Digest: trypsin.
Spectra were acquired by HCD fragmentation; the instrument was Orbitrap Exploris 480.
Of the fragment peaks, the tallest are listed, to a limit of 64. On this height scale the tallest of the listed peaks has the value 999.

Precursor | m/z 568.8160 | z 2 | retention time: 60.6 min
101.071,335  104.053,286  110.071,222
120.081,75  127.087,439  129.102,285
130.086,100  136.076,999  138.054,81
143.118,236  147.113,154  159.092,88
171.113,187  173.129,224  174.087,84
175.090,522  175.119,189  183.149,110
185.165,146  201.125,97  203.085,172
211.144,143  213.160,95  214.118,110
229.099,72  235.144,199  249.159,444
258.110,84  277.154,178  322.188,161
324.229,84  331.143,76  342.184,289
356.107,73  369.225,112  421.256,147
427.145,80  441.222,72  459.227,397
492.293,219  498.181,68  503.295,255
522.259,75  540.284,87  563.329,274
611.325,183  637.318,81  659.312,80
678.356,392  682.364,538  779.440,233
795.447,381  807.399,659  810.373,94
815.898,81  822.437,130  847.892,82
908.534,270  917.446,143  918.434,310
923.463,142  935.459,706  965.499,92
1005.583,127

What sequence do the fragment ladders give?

Neutral mass 1135.617 Da (precursor m/z 568.8160, 2+).

From a start of water plus a proton (19.018), the y ions read from the C-terminal end:
y1 175.119: +156.101 = R
y3 441.222: +266.103 = a gap that may be E + H (this step gives no order)
y4 540.284: +99.062 = V
y5 611.325: +71.041 = A
y6 682.364: +71.039 = A
y7 795.447: +113.083 = L/I
y8 908.534: +113.087 = L/I
y9 1005.583: +97.049 = P
What is left from the last y ion to MH+: 131.04 = M

b series | from N-terminus | start H+ (1.007):
b2 229.099: +228.092 = a gap that may be D + L/I, or E + V, or M + P, or N + N (this step gives no order)
b3 342.184: +113.085 = L/I

From these steps alone: MPLLAAV[gap 266.103]R. L stands for leucine or isoleucine, which have the same mass.

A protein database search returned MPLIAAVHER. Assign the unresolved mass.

Gap 266.103 -> HE (266.102)
Its calculated mass is 1135.617 Da, and the precursor gives 1135.617.

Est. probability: 99%
Peak annotations: {"y6": 682.36, "y7": 795.45, "b3": 342.18, "Imm-M": 104.05, "y8": 908.53, "y9 2+": 503.30, "Imm-H": 110.07, "y1": 175.12, "y5": 611.33, "y9": 1005.58, "y4": 540.28, "int(PLI)": 324.23, "b2": 229.10, "y3": 441.22}
Probably mixed in: AMQEDAAVFR (2+, m/z 569.27): b2 203.09, y2 322.19, b3 331.14, y3 421.26, y4 492.29, y5 563.33, y6 678.36, y7 807.40, y8 935.46